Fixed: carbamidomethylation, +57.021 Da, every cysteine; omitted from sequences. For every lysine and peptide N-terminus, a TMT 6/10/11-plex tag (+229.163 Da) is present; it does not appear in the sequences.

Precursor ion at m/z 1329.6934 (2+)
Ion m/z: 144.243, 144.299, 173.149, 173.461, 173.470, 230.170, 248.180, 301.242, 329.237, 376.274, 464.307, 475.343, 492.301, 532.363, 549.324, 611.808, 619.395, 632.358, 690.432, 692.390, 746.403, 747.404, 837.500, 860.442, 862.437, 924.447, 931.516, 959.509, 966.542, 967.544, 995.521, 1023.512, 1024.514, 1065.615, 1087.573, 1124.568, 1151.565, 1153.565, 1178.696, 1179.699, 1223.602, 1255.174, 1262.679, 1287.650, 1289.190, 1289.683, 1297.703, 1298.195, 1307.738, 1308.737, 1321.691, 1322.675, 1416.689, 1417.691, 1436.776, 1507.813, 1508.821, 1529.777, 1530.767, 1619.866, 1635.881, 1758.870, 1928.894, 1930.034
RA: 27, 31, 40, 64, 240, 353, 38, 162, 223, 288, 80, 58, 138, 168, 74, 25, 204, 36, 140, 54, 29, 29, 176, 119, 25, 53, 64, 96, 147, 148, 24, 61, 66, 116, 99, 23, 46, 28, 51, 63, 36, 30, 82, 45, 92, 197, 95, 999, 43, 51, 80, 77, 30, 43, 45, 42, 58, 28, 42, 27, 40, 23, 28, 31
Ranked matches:
  VYGM[Oxidation]NNVQAEELVEFASGVK, confident
Chemical formula: C112[13C]8H190N26[15N]2O37S; Theoretical neutral mass: 2657.3776 Da; Mass error: -2.0 ppm; Matched intensity: 59%; Protein match: ATP synthase subunit alpha (CTHT_0073120, G0SHR7); Taxon: Chaetomium thermophilum
Assigned peaks:
* 376.274 = y1 +K
* 475.343 = y2 +V
* 532.363 = y3 +G
* 619.395 = y4 +S
* 690.432 = y5 +A
* 837.500 = y6 +F
* 966.542 = y7 +E
* 1065.615 = y8 +V
* 1178.696 = y9 +L
* 1307.738 = y10 +E
* 1436.776 = y11 +E
* 1507.813 = y12 +A
* 1635.881 = y13 +Q
* 329.237 = b1 +V
* 492.301 = b2 +Y
* 549.324 = b3 +G
* 924.447 = b6 +M[Oxidation]NN
* 1023.512 = b7 +V
* 1151.565 = b8 +Q
* 632.358 = b4-CH4SO
* 746.403 = b5-CH4SO
* 860.442 = b6-CH4SO
* 959.509 = b7-CH4SO
* 1087.573 = b8-CH4SO
* 1287.650 = b10-CH4SO
* 1416.689 = b11-CH4SO
* 1529.777 = b12-CH4SO
* 301.242 = a1
* 464.307 = a2
* 995.521 = a7
* 230.170 = tag ion
* 967.544 = y7 iso1
* 1024.514 = b7 iso1
* 1179.699 = y9 iso1
* 1308.737 = y10 iso1
* 1417.691 = b11-CH4SO iso1
* 1508.821 = y12 iso1

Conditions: organism=Thermochaetoides thermophila. Experimental condition: strain: CGMCC 3.17990; material: mycelium; medium: CCM medium; time: 3 days growth; temperature: 30, 50 and 55 °C mixed in one TMT set; fraction: 4. Peptides were generated by digestion with trypsin. Instrument: Q Exactive Plus; fragmentation: HCD.